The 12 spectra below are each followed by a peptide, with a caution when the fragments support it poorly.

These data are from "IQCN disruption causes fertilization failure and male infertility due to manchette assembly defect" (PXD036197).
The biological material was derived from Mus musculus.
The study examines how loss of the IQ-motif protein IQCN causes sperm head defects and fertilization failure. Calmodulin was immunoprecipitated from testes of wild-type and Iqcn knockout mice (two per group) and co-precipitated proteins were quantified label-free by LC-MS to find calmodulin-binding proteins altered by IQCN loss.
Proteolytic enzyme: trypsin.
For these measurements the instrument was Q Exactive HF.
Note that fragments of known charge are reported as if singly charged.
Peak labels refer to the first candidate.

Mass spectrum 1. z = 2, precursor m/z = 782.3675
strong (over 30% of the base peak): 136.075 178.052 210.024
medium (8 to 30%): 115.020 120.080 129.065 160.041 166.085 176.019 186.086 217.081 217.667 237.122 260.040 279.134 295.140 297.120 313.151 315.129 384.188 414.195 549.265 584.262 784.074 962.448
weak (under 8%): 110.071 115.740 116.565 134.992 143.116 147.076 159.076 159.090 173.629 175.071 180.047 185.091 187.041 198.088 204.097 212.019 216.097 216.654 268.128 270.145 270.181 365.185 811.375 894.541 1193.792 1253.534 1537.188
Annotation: {"166.085": "y1", "237.122": "y2", "365.185": "y3", "549.265": "y5", "962.448": "y9", "175.071": "b2", "584.262": "b6-H2O", "147.076": "a2", "120.080": "F immonium"}
Peptide call: SSEGQLPSTQPSQAF, probability 0.90
Calculated mass: 1562.7213 Da | Precursor mass error: -0.5 ppm | Source protein: Acrosomal protein KIAA1210 (Kiaa1210, E9Q0C6) | Residues: 1355-1369 | Protein's organism: Mus musculus | Specificity: one end was not made by the enzyme

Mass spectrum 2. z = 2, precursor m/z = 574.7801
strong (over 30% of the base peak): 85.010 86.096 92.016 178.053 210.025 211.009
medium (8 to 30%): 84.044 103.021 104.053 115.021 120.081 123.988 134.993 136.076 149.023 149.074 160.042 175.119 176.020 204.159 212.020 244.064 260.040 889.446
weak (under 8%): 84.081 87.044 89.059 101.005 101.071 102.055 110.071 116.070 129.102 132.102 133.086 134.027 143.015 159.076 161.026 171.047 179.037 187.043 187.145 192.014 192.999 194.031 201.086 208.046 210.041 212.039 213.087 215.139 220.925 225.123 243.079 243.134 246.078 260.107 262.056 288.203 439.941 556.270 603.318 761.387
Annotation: {"175.119": "y1", "288.203": "y2", "603.318": "y4", "761.387": "y6", "889.446": "y7", "260.107": "b2", "243.079": "b2-NH3", "84.044": "E-H2O immonium", "86.096": "L/I immonium", "101.071": "Q immonium", "102.055": "E immonium", "104.053": "M immonium"}
Peptide call: MQQSAEWLR, probability 0.60; else something else, probability 0.40

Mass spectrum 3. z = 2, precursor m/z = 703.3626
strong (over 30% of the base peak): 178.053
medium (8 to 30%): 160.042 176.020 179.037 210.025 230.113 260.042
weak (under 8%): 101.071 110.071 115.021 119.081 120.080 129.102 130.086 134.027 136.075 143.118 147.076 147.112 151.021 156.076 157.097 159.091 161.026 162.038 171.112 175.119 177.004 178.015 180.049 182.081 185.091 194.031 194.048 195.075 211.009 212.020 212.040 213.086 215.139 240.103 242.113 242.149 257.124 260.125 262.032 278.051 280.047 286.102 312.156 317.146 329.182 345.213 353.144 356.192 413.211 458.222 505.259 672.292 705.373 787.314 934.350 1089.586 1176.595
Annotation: {"147.112": "y1", "505.259": "y5", "705.373": "y7", "1089.586": "y11", "1176.595": "y12", "230.113": "b2", "317.146": "b3", "129.102": "y1-H2O", "130.086": "y1-NH3", "213.086": "b2-NH3", "101.071": "Q immonium"}
Peptide call: TQSPSSLTVTAGEK, probability 0.70; else something else, probability 0.30

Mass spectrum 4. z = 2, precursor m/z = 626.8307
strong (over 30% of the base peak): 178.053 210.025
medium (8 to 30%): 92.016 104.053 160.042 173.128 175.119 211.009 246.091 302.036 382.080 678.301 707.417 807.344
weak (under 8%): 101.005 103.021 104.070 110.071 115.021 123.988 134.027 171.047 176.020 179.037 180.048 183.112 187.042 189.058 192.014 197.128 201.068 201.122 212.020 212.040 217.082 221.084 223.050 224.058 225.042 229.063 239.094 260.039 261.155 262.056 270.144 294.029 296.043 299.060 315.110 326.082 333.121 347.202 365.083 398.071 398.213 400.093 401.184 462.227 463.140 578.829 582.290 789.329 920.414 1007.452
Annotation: {"261.155": "y2", "398.213": "y3", "707.417": "y6", "201.122": "b2", "183.112": "b2-H2O", "270.144": "b3-H2O", "173.128": "a2", "110.071": "H immonium"}
Peptide call: ISSEEPVLHNK, probability 0.40; else something else, probability 0.60

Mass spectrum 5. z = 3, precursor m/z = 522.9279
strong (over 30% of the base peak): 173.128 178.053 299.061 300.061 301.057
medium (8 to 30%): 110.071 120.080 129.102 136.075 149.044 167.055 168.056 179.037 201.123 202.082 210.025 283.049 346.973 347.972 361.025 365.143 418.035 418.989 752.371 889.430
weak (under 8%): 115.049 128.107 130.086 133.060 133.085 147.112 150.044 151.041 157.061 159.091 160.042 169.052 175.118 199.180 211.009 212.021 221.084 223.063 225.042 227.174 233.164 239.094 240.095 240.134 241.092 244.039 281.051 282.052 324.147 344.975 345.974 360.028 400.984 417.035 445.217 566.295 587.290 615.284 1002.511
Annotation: {"147.112": "y1", "566.295": "y4", "752.371": "y5", "889.430": "y6", "445.217": "y6++", "1002.511": "y7", "201.123": "b2", "129.102": "y1-H2O", "130.086": "y1-NH3", "173.128": "a2", "365.143": "internal-SNY", "110.071": "H immonium", "136.075": "Y immonium", "159.091": "W immonium"}
Peptide call: SISNYLHWYQQK, probability 0.90
Calculated mass: 1565.7627 Da | Precursor mass error: -0.5 ppm | Source protein: Immunoglobulin kappa chain variable 5-45 (Igkv5-45, A0A0B4J1J1) | Residues: 48-59 | Protein's organism: Mus musculus | Specificity: one end was not made by the enzyme

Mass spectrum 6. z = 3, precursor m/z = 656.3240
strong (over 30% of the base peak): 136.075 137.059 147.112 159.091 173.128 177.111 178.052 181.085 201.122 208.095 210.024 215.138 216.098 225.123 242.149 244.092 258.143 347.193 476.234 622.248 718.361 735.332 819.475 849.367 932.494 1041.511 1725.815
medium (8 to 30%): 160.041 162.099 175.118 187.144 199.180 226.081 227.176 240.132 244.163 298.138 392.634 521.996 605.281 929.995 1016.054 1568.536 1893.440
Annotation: {"147.112": "y1", "347.193": "y3", "476.234": "y4", "605.281": "y5", "718.361": "y6", "932.494": "y8", "1725.815": "y15", "242.149": "b2", "735.332": "b6", "849.367": "b7", "258.143": "y2-H2O", "225.123": "b2-NH3"}
Peptide call: LQNELDNVSTLLEEAEK and a sodium ion in place of a proton (+21.982 Da), position not fixed by the fragments, probability 0.90
Source protein: Myosin-10 (Myh10, Q61879) | Residues: 1285-1301 | Protein's organism: Mus musculus

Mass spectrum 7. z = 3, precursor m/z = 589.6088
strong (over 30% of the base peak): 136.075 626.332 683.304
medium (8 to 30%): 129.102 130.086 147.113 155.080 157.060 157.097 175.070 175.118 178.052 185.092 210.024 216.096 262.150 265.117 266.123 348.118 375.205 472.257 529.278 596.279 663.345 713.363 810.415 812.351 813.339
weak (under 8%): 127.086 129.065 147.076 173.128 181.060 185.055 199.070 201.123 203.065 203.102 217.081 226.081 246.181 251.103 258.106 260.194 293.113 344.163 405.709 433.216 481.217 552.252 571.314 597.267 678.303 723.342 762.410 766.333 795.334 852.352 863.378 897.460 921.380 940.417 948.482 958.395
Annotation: {"147.113": "y1", "375.205": "y3", "472.257": "y4", "529.278": "y5", "626.332": "y6", "713.363": "y7", "810.415": "y8", "405.709": "y8++", "216.096": "b2", "481.217": "b5", "552.252": "b6", "129.102": "y1-H2O", "130.086": "y1-NH3", "199.070": "b2-NH3", "852.352": "b10-H2O", "266.123": "internal-AGH"}
Peptide call: SQAGHAGSSSSPSPGPPMK, probability 0.99
Calculated mass: 1765.8053 Da | Precursor mass error: -0.4 ppm | Source protein: Nuclear transition protein 2 (Tnp2, P11378) | Residues: 42-60 | Protein's organism: Mus musculus | Specificity: one end was not made by the enzyme

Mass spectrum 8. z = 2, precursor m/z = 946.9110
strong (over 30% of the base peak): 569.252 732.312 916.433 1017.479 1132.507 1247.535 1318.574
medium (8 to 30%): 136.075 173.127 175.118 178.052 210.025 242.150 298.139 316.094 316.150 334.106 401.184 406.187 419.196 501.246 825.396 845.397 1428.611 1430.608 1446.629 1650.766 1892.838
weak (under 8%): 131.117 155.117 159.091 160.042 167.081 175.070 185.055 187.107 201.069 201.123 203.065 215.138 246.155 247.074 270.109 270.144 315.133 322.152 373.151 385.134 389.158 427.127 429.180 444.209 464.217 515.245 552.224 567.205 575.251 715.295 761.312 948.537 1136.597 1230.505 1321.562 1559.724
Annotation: {"175.118": "y1", "246.155": "y2", "406.187": "y3", "569.252": "y4", "732.312": "y5", "845.397": "y6", "916.433": "y7", "1017.479": "y8", "1132.507": "y9", "1247.535": "y10", "1318.574": "y11", "1446.629": "y12", "1559.724": "y13", "247.074": "b2", "334.106": "b3", "575.251": "b5", "761.312": "b7", "389.158": "y3-NH3", "552.224": "y4-NH3", "1230.505": "y10-NH3", "1428.611": "y12-H2O", "316.094": "b3-H2O", "429.180": "b4-H2O", "173.127": "internal-SL-CO", "175.070": "internal-N[Deamidated]S-CO", "185.055": "internal-N[Deamidated]S-H2O", "201.123": "internal-SL", "203.065": "internal-N[Deamidated]S", "242.150": "internal-LQ", "298.139": "internal-N[Deamidated]SL-H2O", "316.150": "internal-N[Deamidated]SL", "444.209": "internal-N[Deamidated]SLQ", "136.075": "Y immonium"}
Peptide call: MN[Deamidated]SLQADDTAIYYC[Carbamidomethyl]AR, probability 0.99
Calculated mass: 1891.8080 Da | Precursor mass error: -0.3 ppm

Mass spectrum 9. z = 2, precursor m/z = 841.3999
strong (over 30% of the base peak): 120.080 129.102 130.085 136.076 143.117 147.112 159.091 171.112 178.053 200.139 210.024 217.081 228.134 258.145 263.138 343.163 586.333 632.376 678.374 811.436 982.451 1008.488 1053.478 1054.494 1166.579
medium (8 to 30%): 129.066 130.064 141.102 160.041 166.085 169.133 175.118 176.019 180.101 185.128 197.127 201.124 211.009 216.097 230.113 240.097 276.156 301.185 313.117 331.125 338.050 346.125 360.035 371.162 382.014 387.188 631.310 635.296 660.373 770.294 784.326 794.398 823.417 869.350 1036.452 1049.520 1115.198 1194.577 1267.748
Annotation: {"147.112": "y1", "276.156": "y2", "770.294": "y6", "869.350": "y7", "982.451": "y8", "1053.478": "y9", "1166.579": "y10", "171.112": "b2", "387.188": "b4", "1049.520": "b10", "129.102": "y1-H2O", "130.085": "y1-NH3", "258.145": "y2-H2O", "1036.452": "y9-NH3", "143.117": "a2", "346.125": "internal-TDE"}
Peptide call: GLTDELALVDNNEEK with a sodium ion in place of a proton (+21.982 Da) (unlocalised), probability 0.90
Source protein: L-lactate dehydrogenase (Ldhal6b, Q8BVP2) | Residues: 93-107 | Protein's organism: Mus musculus

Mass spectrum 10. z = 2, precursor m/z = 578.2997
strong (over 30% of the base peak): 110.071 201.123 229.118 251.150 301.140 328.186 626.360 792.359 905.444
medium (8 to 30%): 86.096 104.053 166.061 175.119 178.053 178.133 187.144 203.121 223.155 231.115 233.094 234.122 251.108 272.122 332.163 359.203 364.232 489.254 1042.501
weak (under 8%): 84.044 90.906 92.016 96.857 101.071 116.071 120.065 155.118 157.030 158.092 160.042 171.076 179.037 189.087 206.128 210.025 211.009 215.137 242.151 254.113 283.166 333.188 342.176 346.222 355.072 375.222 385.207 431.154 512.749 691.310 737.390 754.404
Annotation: {"175.119": "y1", "489.254": "y3", "691.310": "y5", "792.359": "y6", "905.444": "y7", "1042.501": "y8", "251.150": "b2", "364.232": "b3", "158.092": "y1-NH3", "512.749": "y8-H2O++", "346.222": "b3-H2O", "223.155": "a2", "84.044": "Q-NH3 immonium", "86.096": "L/I immonium", "101.071": "Q immonium", "110.071": "H immonium"}
Peptide call: LHLTSDQWR, probability 0.99
Calculated mass: 1154.5833 Da | Precursor mass error: +1.4 ppm | Specificity: one end was not made by the enzyme

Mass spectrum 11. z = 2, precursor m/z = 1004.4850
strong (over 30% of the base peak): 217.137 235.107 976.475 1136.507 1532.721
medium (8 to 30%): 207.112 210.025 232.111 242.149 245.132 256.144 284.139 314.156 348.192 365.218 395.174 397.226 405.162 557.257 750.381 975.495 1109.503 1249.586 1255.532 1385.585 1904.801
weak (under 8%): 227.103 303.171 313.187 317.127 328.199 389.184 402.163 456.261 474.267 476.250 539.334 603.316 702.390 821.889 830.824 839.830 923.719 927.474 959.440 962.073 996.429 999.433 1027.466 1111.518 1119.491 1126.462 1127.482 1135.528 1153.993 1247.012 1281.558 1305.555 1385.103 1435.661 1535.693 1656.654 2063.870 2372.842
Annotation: {"474.267": "y4", "603.316": "y5", "750.381": "y6", "976.475": "y8", "1136.507": "y9", "1249.586": "y10", "1435.661": "y11", "1532.721": "y12", "235.107": "b2", "348.192": "b3", "476.250": "b4", "328.199": "y3-H2O", "959.440": "y8-NH3", "821.889": "y13-H2O++", "207.112": "a2", "227.103": "internal-PE", "242.149": "internal-LQ", "256.144": "internal-PW-CO", "284.139": "internal-PW", "313.187": "internal-ALQ", "397.226": "internal-PWL", "557.257": "internal-PWLC[Carbamidomethyl]"}
Peptide call: YALQPWLC[Carbamidomethyl]PEFQ[Deamidated]QQAK, probability 0.99
Calculated mass: 2006.9560 Da | Precursor mass error: -0.3 ppm | Source protein: Acrosomal protein KIAA1210 (Kiaa1210, E9Q0C6) | Residues: 1152-1167 | Protein's organism: Mus musculus

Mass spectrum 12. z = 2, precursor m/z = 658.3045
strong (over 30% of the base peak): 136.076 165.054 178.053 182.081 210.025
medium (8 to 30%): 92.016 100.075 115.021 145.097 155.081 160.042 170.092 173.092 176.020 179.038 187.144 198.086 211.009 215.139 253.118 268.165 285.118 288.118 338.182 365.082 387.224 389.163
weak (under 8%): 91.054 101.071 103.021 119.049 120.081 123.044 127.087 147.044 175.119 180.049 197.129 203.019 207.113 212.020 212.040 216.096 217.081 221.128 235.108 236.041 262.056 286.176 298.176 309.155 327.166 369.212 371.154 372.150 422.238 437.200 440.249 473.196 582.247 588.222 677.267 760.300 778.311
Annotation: {"182.081": "y1", "253.118": "y2", "173.092": "b2", "286.176": "b3", "387.224": "b4", "235.108": "y2-H2O", "155.081": "b2-H2O", "268.165": "b3-H2O", "369.212": "b4-H2O", "440.249": "b5-H2O", "145.097": "a2", "288.118": "internal-TAD", "136.076": "Y immonium"}
Peptide call: ATITADTSSNTAY, probability 0.80; else ATLTADTSSNTAY, probability 0.05
These differ only by I and L, which have the same mass.